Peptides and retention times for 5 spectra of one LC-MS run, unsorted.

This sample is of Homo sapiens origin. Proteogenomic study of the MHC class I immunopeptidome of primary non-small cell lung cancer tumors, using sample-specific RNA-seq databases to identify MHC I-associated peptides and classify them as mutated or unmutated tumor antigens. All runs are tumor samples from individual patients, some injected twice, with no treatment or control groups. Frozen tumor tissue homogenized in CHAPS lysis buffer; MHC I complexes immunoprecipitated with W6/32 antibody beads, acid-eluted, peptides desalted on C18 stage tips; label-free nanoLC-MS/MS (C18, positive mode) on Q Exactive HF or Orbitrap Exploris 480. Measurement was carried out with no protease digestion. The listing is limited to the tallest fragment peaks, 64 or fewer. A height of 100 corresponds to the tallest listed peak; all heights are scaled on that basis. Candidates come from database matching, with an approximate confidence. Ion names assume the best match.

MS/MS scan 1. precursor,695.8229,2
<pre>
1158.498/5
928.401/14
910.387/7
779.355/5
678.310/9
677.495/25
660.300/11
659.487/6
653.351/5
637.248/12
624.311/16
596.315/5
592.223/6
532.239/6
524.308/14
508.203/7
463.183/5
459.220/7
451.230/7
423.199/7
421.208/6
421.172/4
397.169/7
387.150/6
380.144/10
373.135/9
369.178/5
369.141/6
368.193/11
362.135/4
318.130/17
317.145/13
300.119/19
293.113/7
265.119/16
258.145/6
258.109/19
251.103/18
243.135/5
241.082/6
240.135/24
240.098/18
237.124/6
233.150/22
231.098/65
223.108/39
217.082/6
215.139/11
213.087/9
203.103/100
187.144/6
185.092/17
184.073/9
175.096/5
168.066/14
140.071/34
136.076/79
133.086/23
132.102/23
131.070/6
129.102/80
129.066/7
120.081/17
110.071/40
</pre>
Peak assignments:
| m/z | ion |
|---|---|
| 132.102 | y1 |
| 136.076 | immonium Y |
| 203.103 | a2 |
| 213.087 | b2-H2O |
| 215.139 | y2-H2O |
| 231.098 | b2 |
| 233.150 | y2 |
| 300.119 | b3-H2O |
| 318.130 | b3 |
| 362.135 | internal-ESY-H2O |
| 369.141 | internal-EQE-H2O |
| 380.144 | internal-ESY |
| 387.150 | internal-EQE |
| 421.172 | internal-YEQ |
| 421.208 | internal-EKY |
| 463.183 | b4-H2O |
| 508.203 | internal-SYEQ |
| 524.308 | y4 |
| 592.223 | b5-H2O |
| 653.351 | y5 |
| 1158.498 | b9 |
Interpretation: TESYEQEKYTL
Assignment confidence: 99%
Retention time: 40.8 min

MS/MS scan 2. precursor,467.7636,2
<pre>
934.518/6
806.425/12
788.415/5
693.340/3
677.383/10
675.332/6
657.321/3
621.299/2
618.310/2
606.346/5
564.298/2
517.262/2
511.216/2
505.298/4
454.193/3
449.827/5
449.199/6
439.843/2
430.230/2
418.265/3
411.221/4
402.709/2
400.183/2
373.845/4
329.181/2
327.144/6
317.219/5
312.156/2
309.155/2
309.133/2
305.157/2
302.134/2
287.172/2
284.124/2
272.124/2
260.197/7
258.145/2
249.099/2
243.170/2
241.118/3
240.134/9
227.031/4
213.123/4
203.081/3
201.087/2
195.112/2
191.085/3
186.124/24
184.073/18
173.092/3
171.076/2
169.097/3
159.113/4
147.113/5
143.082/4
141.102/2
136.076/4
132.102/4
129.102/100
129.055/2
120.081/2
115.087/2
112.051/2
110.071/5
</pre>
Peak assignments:
| m/z | ion |
|---|---|
| 132.102 | y1 |
| 240.134 | b2-H2O |
| 241.118 | b2-NH3 |
| 243.170 | y2-NH3 |
| 258.145 | b2 |
| 260.197 | y2 |
| 284.124 | internal-EAT-H2O |
| 287.172 | internal-TGK |
| 302.134 | internal-EAT |
| 312.156 | b3-NH3 |
| 317.219 | y3 |
| 329.181 | b3 |
| 418.265 | y4 |
| 430.230 | b4 |
| 505.298 | y5 |
| 517.262 | b5 |
| 606.346 | y6 |
| 618.310 | b6 |
| 657.321 | b7-H2O |
| 675.332 | b7 |
| 677.383 | y7 |
| 788.415 | y8-H2O |
| 806.425 | y8 |
| 934.518 | precursor |
Interpretation: KEATSTGKL
Assignment confidence: 99%
Retention time: 16.5 min

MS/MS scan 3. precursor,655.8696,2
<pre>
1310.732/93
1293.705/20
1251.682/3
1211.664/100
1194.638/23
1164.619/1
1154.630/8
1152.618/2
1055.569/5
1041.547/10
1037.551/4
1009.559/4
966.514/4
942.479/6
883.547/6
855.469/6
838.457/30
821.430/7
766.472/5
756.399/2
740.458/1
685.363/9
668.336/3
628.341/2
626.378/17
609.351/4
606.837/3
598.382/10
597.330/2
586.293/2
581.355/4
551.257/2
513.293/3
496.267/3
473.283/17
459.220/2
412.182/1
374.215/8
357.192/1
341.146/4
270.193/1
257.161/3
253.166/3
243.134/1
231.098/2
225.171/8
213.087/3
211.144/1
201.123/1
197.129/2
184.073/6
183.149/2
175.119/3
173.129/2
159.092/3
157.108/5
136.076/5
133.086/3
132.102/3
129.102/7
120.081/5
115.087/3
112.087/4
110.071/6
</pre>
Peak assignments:
| m/z | ion |
|---|---|
| 112.087 | immonium R-NH3 |
| 159.092 | immonium W |
| 253.166 | b2-NH3 |
| 257.161 | y2-NH3 |
| 270.193 | b2 |
| 341.146 | internal-PDQ |
| 357.192 | internal-LWG |
| 412.182 | internal-PDQA |
| 473.283 | y4 |
| 496.267 | b4-NH3 |
| 513.293 | b4 |
| 597.330 | b10²⁺ |
| 598.382 | a5 |
| 609.351 | b5-NH3 |
| 626.378 | b5 |
| 668.336 | y6-NH3 |
| 685.363 | y6 |
| 821.430 | b7-NH3 |
| 838.457 | b7 |
| 855.469 | y8 |
| 966.514 | b8 |
| 1009.559 | a9 |
| 1037.551 | b9 |
| 1041.547 | y9 |
| 1154.630 | y10 |
| 1310.732 | precursor |
Interpretation: RLWGIPDQARV
Assignment confidence: 99%
Retention time: 53.5 min

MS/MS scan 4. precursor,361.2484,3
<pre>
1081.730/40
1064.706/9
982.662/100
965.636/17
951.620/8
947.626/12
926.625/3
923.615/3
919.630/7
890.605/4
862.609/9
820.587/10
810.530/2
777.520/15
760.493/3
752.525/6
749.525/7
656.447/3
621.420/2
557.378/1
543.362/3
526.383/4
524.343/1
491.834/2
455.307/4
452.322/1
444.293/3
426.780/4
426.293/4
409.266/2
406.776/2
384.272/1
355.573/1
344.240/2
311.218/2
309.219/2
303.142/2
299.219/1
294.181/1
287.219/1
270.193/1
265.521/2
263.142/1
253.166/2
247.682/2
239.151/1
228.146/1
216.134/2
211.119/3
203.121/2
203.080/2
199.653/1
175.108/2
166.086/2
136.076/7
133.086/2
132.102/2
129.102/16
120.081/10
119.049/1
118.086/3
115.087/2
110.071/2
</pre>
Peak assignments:
| m/z | ion |
|---|---|
| 118.086 | y1 |
| 175.108 | y2 |
| 253.166 | b2-NH3 |
| 270.193 | b2 |
| 355.573 | precursor-NH3³⁺ |
| 406.776 | y7²⁺ |
| 409.266 | b3-NH3 |
| 426.293 | b3 |
| 444.293 | y4 |
| 543.362 | y5 |
| 621.420 | b5-NH3 |
| 656.447 | y6 |
| 777.520 | b6-NH3 |
| 890.605 | b7-NH3 |
| 947.626 | b8-NH3 |
| 951.620 | y8-NH3 |
| 1081.730 | precursor |
Interpretation: LRRLVRIGV
Assignment confidence: 99%
Retention time: 39.1 min

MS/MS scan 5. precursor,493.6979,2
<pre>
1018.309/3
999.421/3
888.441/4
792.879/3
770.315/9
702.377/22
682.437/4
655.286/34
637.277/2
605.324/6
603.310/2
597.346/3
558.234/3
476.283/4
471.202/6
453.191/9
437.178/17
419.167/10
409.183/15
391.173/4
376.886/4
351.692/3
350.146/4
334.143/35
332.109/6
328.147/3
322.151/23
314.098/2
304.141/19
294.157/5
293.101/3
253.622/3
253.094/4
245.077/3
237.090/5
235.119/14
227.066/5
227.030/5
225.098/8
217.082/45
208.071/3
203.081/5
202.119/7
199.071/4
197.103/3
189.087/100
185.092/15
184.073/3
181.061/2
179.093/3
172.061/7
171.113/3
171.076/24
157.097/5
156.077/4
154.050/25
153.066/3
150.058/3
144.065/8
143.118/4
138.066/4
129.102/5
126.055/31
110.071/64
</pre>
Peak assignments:
| m/z | ion |
|---|---|
| 110.071 | immonium H |
| 150.058 | y1 |
| 157.097 | internal-PS-CO |
| 185.092 | internal-PS |
| 189.087 | a2 |
| 197.103 | internal-SH-CO |
| 199.071 | b2-H2O |
| 217.082 | b2 |
| 225.098 | internal-SH |
| 227.066 | internal-ED-H2O |
| 235.119 | internal-HP |
| 237.090 | y2 |
| 245.077 | internal-ED |
| 304.141 | internal-PSH-H2O |
| 314.098 | b3-H2O |
| 322.151 | internal-PSH |
| 328.147 | y6²⁺ |
| 332.109 | b3 |
| 334.143 | y3 |
| 409.183 | internal-SHPS |
| 419.167 | b8²⁺ |
| 437.178 | internal-DPSH |
| 453.191 | y4-H2O |
| 471.202 | y4 |
| 558.234 | y5 |
| 637.277 | y6-H2O |
| 655.286 | y6 |
| 770.315 | y7 |
Interpretation: SEDPSHPSM
Assignment confidence: 99%
Retention time: 21.7 min